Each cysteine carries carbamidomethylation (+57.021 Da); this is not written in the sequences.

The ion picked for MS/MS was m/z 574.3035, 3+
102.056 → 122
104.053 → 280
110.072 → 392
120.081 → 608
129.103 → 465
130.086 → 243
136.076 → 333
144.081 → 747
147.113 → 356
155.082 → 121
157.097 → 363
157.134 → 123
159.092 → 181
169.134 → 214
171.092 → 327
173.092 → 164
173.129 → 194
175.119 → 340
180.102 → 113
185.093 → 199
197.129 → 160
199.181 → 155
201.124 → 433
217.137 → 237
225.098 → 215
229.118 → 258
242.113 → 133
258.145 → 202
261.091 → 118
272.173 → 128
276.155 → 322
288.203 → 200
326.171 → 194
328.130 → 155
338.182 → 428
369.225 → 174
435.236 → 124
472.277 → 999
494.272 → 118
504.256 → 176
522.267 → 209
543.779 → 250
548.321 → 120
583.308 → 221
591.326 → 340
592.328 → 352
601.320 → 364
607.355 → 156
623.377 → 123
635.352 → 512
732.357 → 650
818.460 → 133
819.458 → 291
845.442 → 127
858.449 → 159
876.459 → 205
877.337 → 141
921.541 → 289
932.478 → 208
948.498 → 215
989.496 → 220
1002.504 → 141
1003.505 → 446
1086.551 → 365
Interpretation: SPISHLPGSLMEPVEK, confident, 99%
Chemical formula: C76H125N19O24S | Theoretical neutral mass: 1719.8866 Da | Bond coverage: 11 of 15 | Taxon: Homo sapiens | Residues the ladder does not order: S1-P2, I3-H5, P13-V14
Peaks accounted for:
mz,ion
147.113,y1
276.155,y2
472.277,y4
601.320,y5
732.357,y6
845.442,y7
932.478,y8
989.496,y9
1086.551,y10
543.779,y10 2+
185.093,b2
522.267,b5
635.352,b6
876.459,b9
129.103,y1-H2O
130.086,y1-NH3
258.145,y2-H2O
583.308,y5-H2O
504.256,b5-H2O
858.449,b9-H2O
157.097,a2
494.272,a5
607.355,a6
155.082,internal-PG
169.134,internal-PV-CO
173.129,internal-IS-CO
197.129,internal-PV
201.124,internal-IS
225.098,internal-SH
229.118,internal-VE
242.113,internal-PGS
261.091,internal-ME
326.171,internal-EPV
338.182,internal-ISH
435.236,internal-PISH
548.321,internal-PISHL
102.056,imm E
104.053,imm M
110.072,imm H

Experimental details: The sample was obtained from Homo sapiens. Method used for fragmentation: HCD.